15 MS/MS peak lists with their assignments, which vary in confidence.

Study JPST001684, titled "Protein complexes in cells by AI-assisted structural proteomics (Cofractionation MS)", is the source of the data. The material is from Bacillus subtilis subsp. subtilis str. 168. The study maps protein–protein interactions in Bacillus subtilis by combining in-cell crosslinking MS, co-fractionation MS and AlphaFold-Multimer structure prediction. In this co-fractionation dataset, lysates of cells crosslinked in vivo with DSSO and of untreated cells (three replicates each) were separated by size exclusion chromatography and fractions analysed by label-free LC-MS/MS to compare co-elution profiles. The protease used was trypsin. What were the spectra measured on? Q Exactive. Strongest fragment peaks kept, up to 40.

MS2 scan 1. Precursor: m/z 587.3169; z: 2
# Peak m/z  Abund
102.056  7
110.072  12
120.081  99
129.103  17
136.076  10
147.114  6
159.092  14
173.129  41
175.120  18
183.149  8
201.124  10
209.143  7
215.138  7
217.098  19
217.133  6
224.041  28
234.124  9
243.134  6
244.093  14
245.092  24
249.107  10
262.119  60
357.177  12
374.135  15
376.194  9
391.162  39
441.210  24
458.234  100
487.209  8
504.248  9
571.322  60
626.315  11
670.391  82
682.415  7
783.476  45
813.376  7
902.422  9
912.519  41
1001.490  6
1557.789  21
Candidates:
* FNELVIPGER (prob. 0.99)
Precursor mass error: +0.2 ppm | Bond coverage: 6 of 9 | Observed mass: 1172.619 Da
Assigned peaks: 175.120 y1 +R | 458.234 y4 +PGE | 571.322 y5 +I | 670.391 y6 +V | 783.476 y7 +L | 912.519 y8 +E | 262.119 b2 +FN | 391.162 b3 +E | 504.248 b4 +L | 441.210 y4-NH3 | 245.092 b2-NH3 | 374.135 b3-NH3 | 234.124 a2 | 215.138 int EL-CO | 243.134 int EL | 244.093 int NE | 357.177 int NEL | 102.056 immonium E | 120.081 immonium F

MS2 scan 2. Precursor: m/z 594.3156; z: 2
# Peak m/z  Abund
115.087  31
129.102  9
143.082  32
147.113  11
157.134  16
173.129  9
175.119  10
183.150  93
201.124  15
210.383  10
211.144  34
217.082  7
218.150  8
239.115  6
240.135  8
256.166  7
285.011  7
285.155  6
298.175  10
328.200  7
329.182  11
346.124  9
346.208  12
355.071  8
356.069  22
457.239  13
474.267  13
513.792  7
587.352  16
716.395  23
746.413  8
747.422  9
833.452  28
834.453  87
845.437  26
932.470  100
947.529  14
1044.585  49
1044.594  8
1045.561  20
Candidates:
* AAISEEIQQAK (prob. 0.99)
Precursor mass error: -2.3 ppm | Bond coverage: 9 of 10 | Observed mass: 1186.617 Da
Assigned peaks: 147.113 y1 +K | 218.150 y2 +A | 346.208 y3 +Q | 474.267 y4 +Q | 587.352 y5 +I | 716.395 y6 +E | 845.437 y7 +E | 932.470 y8 +S | 1045.561 y9 +I | 143.082 b2 +AA | 256.166 b3 +I | 129.102 y1-H2O | 201.124 y2-NH3 | 328.200 y3-H2O | 329.182 y3-NH3 | 457.239 y4-NH3 | 115.087 a2 | 217.082 int SE | 346.124 int SEE

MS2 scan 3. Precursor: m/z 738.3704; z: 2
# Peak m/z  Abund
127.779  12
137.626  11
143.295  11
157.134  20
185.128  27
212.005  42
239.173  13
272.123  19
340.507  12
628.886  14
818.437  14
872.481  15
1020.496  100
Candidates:
* LADGVSDSVQDITR (prob. 0.60)
Observed mass: 1474.726 Da
Assigned peaks: 818.437 y7 | 1020.496 y9 +SD | 185.128 b2 +LA | 157.134 a2 | 272.123 int DGV

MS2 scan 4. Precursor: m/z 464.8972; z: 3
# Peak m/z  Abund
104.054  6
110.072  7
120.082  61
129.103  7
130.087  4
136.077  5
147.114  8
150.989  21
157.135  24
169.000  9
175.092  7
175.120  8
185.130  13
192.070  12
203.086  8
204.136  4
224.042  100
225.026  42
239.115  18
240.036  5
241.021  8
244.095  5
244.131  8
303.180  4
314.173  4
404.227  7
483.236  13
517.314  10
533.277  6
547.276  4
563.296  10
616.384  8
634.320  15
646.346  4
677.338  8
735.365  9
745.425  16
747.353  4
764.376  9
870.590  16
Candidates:
* MAVDQLTTETQR (prob. 0.90)
Precursor mass error: -1.2 ppm | Bond coverage: 7 of 11 | Observed mass: 1391.670 Da
Assigned peaks: 175.120 y1 +R | 303.180 y2 +Q | 404.227 y3 +T | 533.277 y4 +E | 634.320 y5 +T | 735.365 y6 +T | 203.086 b2 +MA | 175.092 a2 | 104.054 immonium M

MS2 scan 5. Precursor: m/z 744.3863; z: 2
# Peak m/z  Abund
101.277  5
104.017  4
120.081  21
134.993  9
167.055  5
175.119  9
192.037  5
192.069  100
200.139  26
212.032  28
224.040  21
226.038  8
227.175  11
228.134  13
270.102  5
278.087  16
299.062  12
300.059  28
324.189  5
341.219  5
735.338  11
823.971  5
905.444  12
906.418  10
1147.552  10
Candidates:
* NLLNQAVGTC[+71.0371]EVR (prob. 0.90)
Observed mass: 1486.758 Da
Assigned peaks: 175.119 y1 +R | 735.338 y6 | 905.444 y8 +AV | 1147.552 y10 +NQ | 228.134 b2 +NL | 341.219 b3 +L | 324.189 b3-NH3 | 200.139 a2

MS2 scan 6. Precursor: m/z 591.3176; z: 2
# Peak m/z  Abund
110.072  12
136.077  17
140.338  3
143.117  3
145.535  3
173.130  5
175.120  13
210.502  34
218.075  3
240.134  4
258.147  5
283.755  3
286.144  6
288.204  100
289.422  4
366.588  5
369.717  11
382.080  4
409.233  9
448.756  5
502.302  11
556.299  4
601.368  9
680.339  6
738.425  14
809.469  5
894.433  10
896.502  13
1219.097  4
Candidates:
* DGISAHVVDLR (prob. 0.99)
Precursor mass error: +0.5 ppm | Bond coverage: 7 of 10 | Observed mass: 1180.621 Da
Assigned peaks: 175.120 y1 +R | 288.204 y2 +L | 502.302 y4 +VD | 601.368 y5 +V | 738.425 y6 +H | 369.717 y6++ | 809.469 y7 +A | 896.502 y8 +S | 448.756 y8++ | 286.144 b3 +DGI | 680.339 b7 | 894.433 b9 +VD | 258.147 a3 | 110.072 immonium H

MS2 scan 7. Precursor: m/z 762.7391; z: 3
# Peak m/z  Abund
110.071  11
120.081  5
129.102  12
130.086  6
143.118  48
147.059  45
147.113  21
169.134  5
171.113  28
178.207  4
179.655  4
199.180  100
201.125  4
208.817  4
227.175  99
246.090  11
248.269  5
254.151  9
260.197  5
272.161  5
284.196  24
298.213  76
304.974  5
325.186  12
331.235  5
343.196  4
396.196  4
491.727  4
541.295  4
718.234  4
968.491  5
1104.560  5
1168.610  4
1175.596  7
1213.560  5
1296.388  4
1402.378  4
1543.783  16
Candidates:
* ILAVTAC[+71.0371]PTGIAHTFMAADALK (prob. 0.90)
Observed mass: 2285.195 Da
Assigned peaks: 147.113 y1 +K | 260.197 y2 +L | 331.235 y3 +A | 1104.560 y10 | 1175.596 y11 +A | 1543.783 y15 | 227.175 b2 +IL | 298.213 b3 +A | 129.102 y1-H2O | 130.086 y1-NH3 | 199.180 a2 | 143.118 int AV-CO | 171.113 int AV | 201.125 int VT | 246.090 int AC[+71.0371] | 254.151 int AVT-H2O | 272.161 int AVT | 284.196 int LAV | 343.196 int AVTA | 110.071 immonium H | 120.081 immonium F

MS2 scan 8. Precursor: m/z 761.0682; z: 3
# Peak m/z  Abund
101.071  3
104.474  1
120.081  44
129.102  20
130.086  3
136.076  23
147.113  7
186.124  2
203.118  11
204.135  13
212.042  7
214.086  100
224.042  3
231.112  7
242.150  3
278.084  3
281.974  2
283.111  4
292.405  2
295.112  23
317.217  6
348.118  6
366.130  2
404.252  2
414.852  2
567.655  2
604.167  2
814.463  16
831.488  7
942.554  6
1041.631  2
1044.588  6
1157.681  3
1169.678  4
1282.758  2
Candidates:
* FM[Oxidation]YGGAQDLLQVKPDLTALGK (prob. 0.90)
Precursor mass error: +0.2 ppm | Bond coverage: 9 of 20 | Observed mass: 2280.183 Da
Assigned peaks: 147.113 y1 +K | 204.135 y2 +G | 317.217 y3 +L | 814.463 y8 | 942.554 y9 +K | 1041.631 y10 +V | 1169.678 y11 +Q | 1282.758 y12 +L | 295.112 b2 +FM[Oxidation] | 129.102 y1-H2O | 130.086 y1-NH3 | 186.124 y2-H2O | 231.112 b2-CH4SO | 242.150 int LQ | 101.071 immonium Q | 120.081 immonium F | 136.076 immonium Y

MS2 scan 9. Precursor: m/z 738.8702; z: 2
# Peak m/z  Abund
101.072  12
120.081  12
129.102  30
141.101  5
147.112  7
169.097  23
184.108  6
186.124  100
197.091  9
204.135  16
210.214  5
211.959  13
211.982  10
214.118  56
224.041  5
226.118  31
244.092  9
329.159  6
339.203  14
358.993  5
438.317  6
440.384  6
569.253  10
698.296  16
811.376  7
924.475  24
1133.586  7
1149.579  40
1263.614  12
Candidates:
* NVNPQIIESYDGK (prob. 0.99)
Precursor mass error: +0.2 ppm | Bond coverage: 8 of 12 | Observed mass: 1475.726 Da
Assigned peaks: 147.112 y1 +K | 204.135 y2 +G | 569.253 y5 +SYD | 698.296 y6 +E | 811.376 y7 +I | 924.475 y8 +I | 1149.579 y10 +PQ | 1263.614 y11 +N | 214.118 b2 +NV | 129.102 y1-H2O | 197.091 b2-NH3 | 186.124 a2 | 226.118 int PQ | 339.203 int PQI | 101.072 immonium Q

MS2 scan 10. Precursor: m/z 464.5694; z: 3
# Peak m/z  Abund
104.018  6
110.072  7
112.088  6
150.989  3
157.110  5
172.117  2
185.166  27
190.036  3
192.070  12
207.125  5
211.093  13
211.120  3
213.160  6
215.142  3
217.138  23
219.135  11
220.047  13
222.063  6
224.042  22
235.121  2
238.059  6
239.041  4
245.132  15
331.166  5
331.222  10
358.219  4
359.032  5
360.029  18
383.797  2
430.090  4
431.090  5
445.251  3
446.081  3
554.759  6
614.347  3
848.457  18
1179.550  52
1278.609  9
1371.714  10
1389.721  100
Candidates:
* LVADSMSELDRR (prob. 0.90)
Precursor mass error: -0.8 ppm | Bond coverage: 4 of 11 | Observed mass: 1390.686 Da
Assigned peaks: 331.222 y2 +RR | 554.759 y9++ | 1179.550 y10 +A | 1278.609 y11 +V | 213.160 b2 +LV | 157.110 y1-H2O | 185.166 a2 | 112.088 immonium R-NH3

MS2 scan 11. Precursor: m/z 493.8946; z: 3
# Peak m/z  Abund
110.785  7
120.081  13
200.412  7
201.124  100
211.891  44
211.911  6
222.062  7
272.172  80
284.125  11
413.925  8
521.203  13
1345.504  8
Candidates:
* VTLDMLDDEDWK (prob. 0.60)
Observed mass: 1478.662 Da
Assigned peaks: 201.124 b2 +VT

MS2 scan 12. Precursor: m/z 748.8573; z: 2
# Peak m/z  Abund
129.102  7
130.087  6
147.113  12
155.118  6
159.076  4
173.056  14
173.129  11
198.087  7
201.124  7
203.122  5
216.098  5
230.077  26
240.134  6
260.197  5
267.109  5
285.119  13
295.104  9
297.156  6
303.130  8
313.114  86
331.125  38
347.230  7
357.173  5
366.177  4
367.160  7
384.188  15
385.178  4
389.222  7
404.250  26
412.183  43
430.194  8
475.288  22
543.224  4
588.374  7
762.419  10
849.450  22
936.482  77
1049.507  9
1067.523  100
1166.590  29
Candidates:
* DGGTVMSSC[+71.0371]LAGSIK (prob. 0.90)
Observed mass: 1495.700 Da
Assigned peaks: 147.113 y1 +K | 260.197 y2 +I | 347.230 y3 +S | 404.250 y4 +G | 475.288 y5 +A | 588.374 y6 +L | 762.419 y7 +C[+71.0371] | 849.450 y8 +S | 936.482 y9 +S | 1067.523 y10 +M | 1166.590 y11 +V | 173.056 b2 +DG | 230.077 b3 +G | 331.125 b4 +T | 430.194 b5 +V | 129.102 y1-H2O | 130.087 y1-NH3 | 1049.507 y10-H2O | 313.114 b4-H2O | 412.183 b5-H2O | 543.224 b6-H2O | 303.130 a4 | 159.076 int GT | 173.129 int TV-CO | 198.087 int GGT-H2O | 201.124 int TV | 216.098 int GGT

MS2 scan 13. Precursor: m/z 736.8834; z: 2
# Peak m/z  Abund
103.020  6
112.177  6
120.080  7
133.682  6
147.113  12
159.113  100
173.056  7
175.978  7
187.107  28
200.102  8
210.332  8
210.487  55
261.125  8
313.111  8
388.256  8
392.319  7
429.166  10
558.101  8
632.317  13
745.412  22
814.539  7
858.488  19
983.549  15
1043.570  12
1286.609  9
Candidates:
* SVDGANAILDELQK (prob. 0.99)
Precursor mass error: +0.3 ppm | Bond coverage: 7 of 13 | Observed mass: 1471.752 Da
Assigned peaks: 147.113 y1 +K | 388.256 y3 +LQ | 632.317 y5 +DE | 745.412 y6 +L | 858.488 y7 +I | 1043.570 y9 +NA | 187.107 b2 +SV | 159.113 a2 | 173.056 int DG

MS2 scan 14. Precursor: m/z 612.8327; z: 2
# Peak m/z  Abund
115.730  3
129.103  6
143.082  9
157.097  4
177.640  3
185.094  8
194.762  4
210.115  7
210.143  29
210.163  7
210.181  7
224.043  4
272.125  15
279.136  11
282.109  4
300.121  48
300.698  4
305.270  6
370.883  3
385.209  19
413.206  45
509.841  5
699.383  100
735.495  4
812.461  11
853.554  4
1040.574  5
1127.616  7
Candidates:
* PSDLIPELQGR (prob. 0.85)
Precursor mass error: -0.1 ppm | Bond coverage: 5 of 10 | Observed mass: 1223.651 Da
Assigned peaks: 699.383 y6 | 812.461 y7 +I | 1040.574 y9 +DL | 1127.616 y10 +S | 185.094 b2 +PS | 300.121 b3 +D | 413.206 b4 +L | 282.109 b3-H2O | 157.097 a2 | 272.125 a3 | 385.209 a4

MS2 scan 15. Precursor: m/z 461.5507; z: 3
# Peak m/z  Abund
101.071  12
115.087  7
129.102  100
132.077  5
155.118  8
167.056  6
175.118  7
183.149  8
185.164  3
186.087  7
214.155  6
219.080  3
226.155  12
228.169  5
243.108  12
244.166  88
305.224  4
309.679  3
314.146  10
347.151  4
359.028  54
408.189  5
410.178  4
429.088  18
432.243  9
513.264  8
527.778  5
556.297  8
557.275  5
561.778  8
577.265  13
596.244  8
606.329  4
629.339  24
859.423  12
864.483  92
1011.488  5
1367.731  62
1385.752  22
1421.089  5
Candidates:
* ASNHGEPIAM[Oxidation]DPK (prob. 0.90)
Precursor mass error: +0.5 ppm | Bond coverage: 5 of 12 | Observed mass: 1381.630 Da
Assigned peaks: 244.166 y2 +PK | 577.265 y5 +AM[Oxidation]D | 410.178 b4 | 596.244 b6 +GE | 347.151 b7++ +P | 129.102 y1-H2O | 226.155 y2-H2O | 513.264 y5-CH4SO